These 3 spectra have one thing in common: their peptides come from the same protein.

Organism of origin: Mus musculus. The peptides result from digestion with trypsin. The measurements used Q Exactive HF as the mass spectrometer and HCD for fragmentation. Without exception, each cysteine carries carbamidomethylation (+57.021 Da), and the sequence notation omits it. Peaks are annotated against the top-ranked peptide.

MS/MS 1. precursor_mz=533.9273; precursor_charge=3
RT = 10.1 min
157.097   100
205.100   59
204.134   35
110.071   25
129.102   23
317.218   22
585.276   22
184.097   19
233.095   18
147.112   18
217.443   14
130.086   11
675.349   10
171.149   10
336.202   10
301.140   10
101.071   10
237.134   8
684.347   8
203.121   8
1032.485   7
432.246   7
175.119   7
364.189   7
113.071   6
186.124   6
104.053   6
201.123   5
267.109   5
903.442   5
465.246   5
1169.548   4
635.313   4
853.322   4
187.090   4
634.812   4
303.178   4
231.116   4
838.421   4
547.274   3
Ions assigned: 147.112: y1 +K | 204.134: y2 +G | 317.218: y3 +L | 432.246: y4 +D | 547.274: y5 +D | 903.442: y7 +K[Succinyl]Q | 1032.485: y8 +E | 1169.548: y9 +H | 585.276: y9 2+ | 634.812: y10 2+ +V | 684.347: y11 2+ +V | 233.095: b2 +TM | 129.102: y1-H2O | 130.086: y1-NH3 | 186.124: y2-H2O | 675.349: y11-H2O 2+ | 205.100: a2 | 203.121: internal MV-CO | 231.116: internal MV | 237.134: internal VH | 267.109: internal HE | 336.202: internal VVH | 465.246: internal VVHE | 101.071: imm(Q) | 104.053: imm(M) | 110.071: imm(H) | 635.313: y10 2+ isotope
Likeliest peptide: TMVVHEK[Succinyl]QDDLGK
Reliability: 0.99

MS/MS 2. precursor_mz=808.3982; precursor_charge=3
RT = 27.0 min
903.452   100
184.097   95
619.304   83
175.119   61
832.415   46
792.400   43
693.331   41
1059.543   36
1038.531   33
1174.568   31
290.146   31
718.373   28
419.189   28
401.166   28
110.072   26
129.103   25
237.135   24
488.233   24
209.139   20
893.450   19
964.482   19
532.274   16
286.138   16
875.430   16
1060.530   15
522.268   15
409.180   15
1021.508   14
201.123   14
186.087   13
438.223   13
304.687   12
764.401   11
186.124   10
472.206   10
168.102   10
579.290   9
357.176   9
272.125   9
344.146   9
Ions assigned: 175.119: y1 +R | 290.146: y2 +D | 419.189: y3 +E | 532.274: y4 +I | 619.304: y5 +S | 718.373: y6 +V | 832.415: y7 +N | 903.452: y8 +A | 1059.543: y10 +GV | 1174.568: y11 +D | 237.135: b2 +HV | 409.180: b4 +GD | 522.268: b5 +L | 579.290: b6 +G | 693.331: b7 +N | 792.400: b8 +V | 893.450: b9 +T | 964.482: b10 +A | 1021.508: b11 +G | 875.430: b9-H2O | 438.223: b9-H2O 2+ | 209.139: a2 | 764.401: a8 | 186.087: internal AN | 201.123: internal VT | 272.125: internal VGD | 286.138: internal GK[Succinyl] | 344.146: internal K[Succinyl]D | 357.176: internal AGK[Succinyl] | 401.166: internal GK[Succinyl]D | 472.206: internal AGK[Succinyl]D | 110.072: imm(H)
Likeliest peptide: HVGDLGNVTAGK[Succinyl]DGVANVSIEDR
Reliability: 0.99

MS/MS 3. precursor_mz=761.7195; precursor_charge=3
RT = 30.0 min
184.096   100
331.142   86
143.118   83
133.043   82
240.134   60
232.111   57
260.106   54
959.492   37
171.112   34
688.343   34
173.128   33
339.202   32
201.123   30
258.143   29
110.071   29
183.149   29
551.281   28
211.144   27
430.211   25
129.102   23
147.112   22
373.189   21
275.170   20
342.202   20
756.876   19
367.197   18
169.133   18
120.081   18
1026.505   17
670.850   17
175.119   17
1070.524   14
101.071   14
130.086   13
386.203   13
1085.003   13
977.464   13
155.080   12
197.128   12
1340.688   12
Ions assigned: 147.112: y1 +K | 275.170: y2 +Q | 551.281: y4 +FE | 688.343: y5 +H | 959.492: y8 +GTI | 1340.688: y12 | 670.850: y12 2+ | 756.876: y14 2+ +GD | 171.112: b2 +AV | 331.142: b3 +C | 430.211: b4 +V | 386.203: b6 2+ +LK[Succinyl] | 129.102: y1-H2O | 130.086: y1-NH3 | 258.143: y2-NH3 | 1070.524: y9-NH3 | 143.118: a2 | 155.080: internal GP | 169.133: internal PV-CO | 197.128: internal PV | 232.111: internal VC-CO | 260.106: internal VC | 342.202: internal LK[Succinyl] | 373.189: internal CVL | 101.071: imm(Q) | 110.071: imm(H) | 120.081: imm(F) | 133.043: imm(C(cam))
Likeliest peptide: AVCVLK[Succinyl]GDGPVQGTIHFEQK
Reliability: 0.99

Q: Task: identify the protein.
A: Superoxide dismutase [Cu-Zn] (Sod1, P08228).

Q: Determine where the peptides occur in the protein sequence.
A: AVCVLKGDGPVQGTIHFEQK (5-24), HVGDLGNVTAGKDGVANVSIEDR (81-103), TMVVHEKQDDLGK (117-129).

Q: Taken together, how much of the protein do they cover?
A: The sequence coverage is 56 of 154 residues, equal to 36%.